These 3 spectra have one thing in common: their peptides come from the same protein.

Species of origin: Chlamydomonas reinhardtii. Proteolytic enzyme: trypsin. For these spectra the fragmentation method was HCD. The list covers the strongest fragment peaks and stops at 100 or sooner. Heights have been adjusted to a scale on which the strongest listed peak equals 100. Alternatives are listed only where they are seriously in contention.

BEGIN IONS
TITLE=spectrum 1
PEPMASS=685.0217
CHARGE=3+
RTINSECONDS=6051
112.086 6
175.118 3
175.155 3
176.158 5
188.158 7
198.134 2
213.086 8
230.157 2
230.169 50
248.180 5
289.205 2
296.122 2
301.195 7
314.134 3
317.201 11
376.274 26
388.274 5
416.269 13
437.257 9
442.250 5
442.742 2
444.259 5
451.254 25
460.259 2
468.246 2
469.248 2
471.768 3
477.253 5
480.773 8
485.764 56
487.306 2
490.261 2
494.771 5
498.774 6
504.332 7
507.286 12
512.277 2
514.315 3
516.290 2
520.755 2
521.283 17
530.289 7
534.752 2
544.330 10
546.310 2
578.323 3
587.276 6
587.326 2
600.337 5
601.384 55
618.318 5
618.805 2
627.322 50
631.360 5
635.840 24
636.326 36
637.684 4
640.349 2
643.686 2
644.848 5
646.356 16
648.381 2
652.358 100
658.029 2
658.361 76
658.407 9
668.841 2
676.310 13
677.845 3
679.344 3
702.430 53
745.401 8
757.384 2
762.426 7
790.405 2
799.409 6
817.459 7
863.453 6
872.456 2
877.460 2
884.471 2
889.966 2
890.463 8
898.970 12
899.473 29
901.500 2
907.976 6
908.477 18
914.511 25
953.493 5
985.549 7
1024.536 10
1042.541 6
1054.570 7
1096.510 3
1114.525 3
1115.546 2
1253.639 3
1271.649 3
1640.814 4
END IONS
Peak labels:
- 376.274: y_1 +K[TMT6plex]
- 504.332: y_2 +Q
- 601.384: y_3 +P
- 301.195: y_3(2+)
- 702.430: y_4 +T
- 817.459: y_5 +D
- 914.511: y_6 +P
- 985.549: y_7 +A
- 317.201: b_1 +[TMT6plex]-S
- 416.269: b_2 +V
- 544.330: b_3 +Q
- 631.360: b_4 +S
- 745.401: b_5 +N
- 901.500: b_6 +R
- 451.254: b_6(2+)
- 534.752: b_7(2+) +S[Phospho]
- 676.310: b_10(2+) +APD
- 487.306: y_2-17
- 1054.570: y_8-98
- 884.471: b_6-17
- 442.250: b_6-18(2+)
- 442.742: b_6-17(2+)
- 485.764: b_7-98(2+)
- 521.283: b_8-98(2+)
- 1253.639: b_10-98
- 627.322: b_10-98(2+)
- 677.845: b_11-98(2+)
- 790.405: b_13-98(2+)
- 289.205: a_1
- 388.274: a_2
- 652.358: prec-98(3+)
- 679.344: prec-17(3+)
- 213.086: int PD
- 296.122: int PDT-18
- 314.134: int PDT
- 112.086: immonium R-17
- 230.169: intact tag
Matches:
1) [TMT6plex]-SVQSNRS[Phospho]APDTPQK[TMT6plex] (confidence 0.99)

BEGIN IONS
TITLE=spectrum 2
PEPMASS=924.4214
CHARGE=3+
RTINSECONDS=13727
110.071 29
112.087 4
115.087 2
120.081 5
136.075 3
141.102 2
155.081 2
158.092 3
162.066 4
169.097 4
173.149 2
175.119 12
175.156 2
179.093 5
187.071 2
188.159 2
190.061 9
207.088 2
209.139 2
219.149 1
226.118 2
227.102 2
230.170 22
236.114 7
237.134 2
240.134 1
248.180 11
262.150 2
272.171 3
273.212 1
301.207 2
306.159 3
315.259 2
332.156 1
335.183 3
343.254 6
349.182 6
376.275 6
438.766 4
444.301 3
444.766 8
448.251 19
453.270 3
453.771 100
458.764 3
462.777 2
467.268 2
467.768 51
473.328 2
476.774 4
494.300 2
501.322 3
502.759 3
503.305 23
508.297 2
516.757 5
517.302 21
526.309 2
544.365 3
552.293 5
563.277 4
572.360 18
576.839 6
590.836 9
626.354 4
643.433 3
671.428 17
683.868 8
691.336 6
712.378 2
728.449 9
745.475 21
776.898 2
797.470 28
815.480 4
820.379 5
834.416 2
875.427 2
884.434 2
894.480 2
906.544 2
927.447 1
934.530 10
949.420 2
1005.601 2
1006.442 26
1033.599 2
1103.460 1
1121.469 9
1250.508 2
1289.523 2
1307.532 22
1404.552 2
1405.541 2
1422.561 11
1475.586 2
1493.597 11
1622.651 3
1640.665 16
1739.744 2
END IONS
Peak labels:
- 175.119: y_1 +R
- 262.150: y_2 +S
- 349.182: y_3 +S
- 448.251: y_4 +V
- 563.277: y_5 +D
- 691.336: y_6 +Q
- 820.379: y_7 +E
- 949.420: y_8 +E
- 1006.442: y_9 +G
- 1121.469: y_10 +D
- 1250.508: y_11 +E
- 1307.532: y_12 +G
- 1422.561: y_13 +D
- 1493.597: y_14 +A
- 1640.665: y_15 +F
- 1739.744: y_16 +V
- 343.254: b_1 +[TMT6plex]-L
- 444.301: b_2 +T
- 501.322: b_3 +G
- 572.360: b_4 +A
- 671.428: b_5 +V
- 728.449: b_6 +G
- 516.757: b_8(2+) +S[Phospho]H
- 158.092: y_1-17
- 332.156: y_3-17
- 1103.460: y_10-18
- 1289.523: y_12-18
- 1404.552: y_13-18
- 1405.541: y_13-17
- 1475.586: y_14-18
- 1622.651: y_15-18
- 797.470: b_7-98
- 934.530: b_8-98
- 467.768: b_8-98(2+)
- 1033.599: b_9-98
- 517.302: b_9-98(2+)
- 590.836: b_10-98(2+)
- 626.354: b_11-98(2+)
- 683.868: b_12-98(2+)
- 712.378: b_13-98(2+)
- 776.898: b_14-98(2+)
- 834.416: b_15-98(2+)
- 927.447: b_17-98(2+)
- 315.259: a_1
- 473.328: a_3
- 544.365: a_4
- 643.433: a_5
- 187.071: int AD
- 209.139: int HV-28
- 237.134: int HV
- 110.071: immonium H
- 112.087: immonium R-17
- 120.081: immonium F
- 230.170: intact tag
Matches:
1) [TMT6plex]-LTGAVGS[Phospho]HVFADGEDGEEQDVSSR (confidence 0.99)

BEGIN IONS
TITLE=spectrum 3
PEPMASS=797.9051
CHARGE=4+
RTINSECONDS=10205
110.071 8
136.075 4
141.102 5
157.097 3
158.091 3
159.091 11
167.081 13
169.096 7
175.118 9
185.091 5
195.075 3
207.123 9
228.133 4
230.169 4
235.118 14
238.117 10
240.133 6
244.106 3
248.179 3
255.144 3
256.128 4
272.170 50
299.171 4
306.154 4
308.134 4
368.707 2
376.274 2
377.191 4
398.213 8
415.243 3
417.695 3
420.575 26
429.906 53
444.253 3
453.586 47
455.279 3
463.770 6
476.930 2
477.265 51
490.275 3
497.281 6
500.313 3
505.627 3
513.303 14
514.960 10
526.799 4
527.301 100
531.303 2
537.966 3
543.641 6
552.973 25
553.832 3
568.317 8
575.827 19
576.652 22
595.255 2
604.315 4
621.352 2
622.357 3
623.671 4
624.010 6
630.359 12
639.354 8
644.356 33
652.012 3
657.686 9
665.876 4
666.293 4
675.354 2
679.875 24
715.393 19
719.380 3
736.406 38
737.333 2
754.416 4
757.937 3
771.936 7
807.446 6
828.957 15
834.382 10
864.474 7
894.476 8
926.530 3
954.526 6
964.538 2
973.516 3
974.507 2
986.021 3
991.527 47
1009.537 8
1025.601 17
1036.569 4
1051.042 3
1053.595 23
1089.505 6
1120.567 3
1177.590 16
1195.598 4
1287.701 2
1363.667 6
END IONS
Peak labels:
- 175.118: y_1 +R
- 272.170: y_2 +P
- 595.255: y_5 +VGS[Phospho]
- 666.293: y_6 +A
- 737.333: y_7 +A
- 834.382: y_8 +P
- 417.695: y_8(2+)
- 1089.505: y_11 +PSA
- 500.313: b_2 +[TMT6plex]-NR
- 954.526: b_8
- 1053.595: b_9 +V
- 527.301: b_9(2+)
- 575.827: b_10(2+) +P
- 1287.701: b_11 +H
- 644.356: b_11(2+)
- 429.906: b_11(3+)
- 679.875: b_12(2+) +A
- 453.586: b_12(3+)
- 715.393: b_13(2+) +A
- 477.265: b_13(3+)
- 771.936: b_14(2+) +L
- 514.960: b_14(3+)
- 828.957: b_15(2+) +N
- 552.973: b_15(3+)
- 864.474: b_16(2+) +A
- 576.652: b_16(3+)
- 986.021: b_18(2+) +WG
- 657.686: b_18(3+)
- 158.091: y_1-17
- 255.144: y_2-17
- 398.213: y_4-98
- 497.281: y_5-98
- 568.317: y_6-98
- 639.354: y_7-98
- 736.406: y_8-98
- 368.707: y_8-98(2+)
- 807.446: y_9-98
- 894.476: y_10-98
- 991.527: y_11-98
- 1120.567: y_12-98
- 1177.590: y_13-98
- 1363.667: y_14-98
- 1036.569: b_9-17
- 926.530: a_8
- 1025.601: a_9
- 141.102: int AP-28
- 157.097: int VG
- 167.081: int PS-18
- 169.096: int AP
- 185.091: int PS
- 207.123: int PH-28
- 228.133: int LN
- 235.118: int PH
- 238.117: int PGT-18
- 240.133: int APA
- 244.106: int WG
- 256.128: int PGT
- 299.171: int ALN
- 306.154: int PHA
- 377.191: int PHAA
- 490.275: int PHAAL
- 604.315: int PHAALN
- 110.071: immonium H
- 159.091: immonium W
- 230.169: intact tag
Matches:
1) [TMT6plex]-NRPGTAGAVPHAALNAWGEPSAPAAVGS[Phospho]PR (confidence 0.99)

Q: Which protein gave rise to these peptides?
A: Uncharacterized protein (CHLRE_09g389150v5, A0A2K3DDM6).

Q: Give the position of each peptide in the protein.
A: NRPGTAGAVPHAALNAWGEPSAPAAVGSPR (66-95), LTGAVGSHVFADGEDGEEQDVSSR (496-519), SVQSNRSAPDTPQK (651-664).

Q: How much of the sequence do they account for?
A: 5%, that is 68 of 1287 residues.